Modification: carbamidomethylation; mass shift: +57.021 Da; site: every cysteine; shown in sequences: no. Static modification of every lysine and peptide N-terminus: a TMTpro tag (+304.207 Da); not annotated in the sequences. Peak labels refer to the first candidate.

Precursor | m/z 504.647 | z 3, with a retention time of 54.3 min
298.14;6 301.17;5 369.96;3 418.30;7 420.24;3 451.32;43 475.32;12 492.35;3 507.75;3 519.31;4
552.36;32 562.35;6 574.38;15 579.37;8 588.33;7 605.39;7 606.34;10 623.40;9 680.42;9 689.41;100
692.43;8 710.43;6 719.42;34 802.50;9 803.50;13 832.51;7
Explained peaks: 451.32 = y1 +K, 623.40 = y3 +AT, 710.43 = y4 +S, 519.31 = y7(2+) +VDI, 418.30 = b1 +L, 475.32 = b2 +G, 689.41 = b4 +VD, 802.50 = b5 +I, 605.39 = y3-H2O, 692.43 = y4-H2O
Suggested sequence: LGVDISATK [0.99]
Mods: only the fixed ones
Molecular formula: C55[13C]14H120N12[15N]4O20
Calculated mass: 1510.9216 Da
Share of listed intensity explained: 56%
Bond coverage: 6 of 8
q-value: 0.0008
Source protein: Phenylalanine--tRNA ligase beta subunit (FARSB, Q9NSD9)
Residues: 427-435
Organism: Homo sapiens
Measured neutral mass: 1510.919 Da
Order taken from the database: V3-D4, A7-T8

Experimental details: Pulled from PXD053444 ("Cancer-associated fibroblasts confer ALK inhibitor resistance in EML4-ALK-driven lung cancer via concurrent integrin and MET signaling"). Biological source: Homo sapiens. Urea lysis, reduction/alkylation, Lys-C digestion, TMTpro 16-plex labelling, pooling, high-pH reversed-phase fractionation into 24 concatenated fractions; nanoLC C18 120-min gradient, Q Exactive HF-X, top-20 DDA. Sample details: run type: fraction series; extract: whole proteome (no phospho-enrichment); tmt channels: vehicle (DMSO) or ALK inhibitor (AL1), monoculture or coculture with fibroblasts, 4 replicates each; fraction: 19.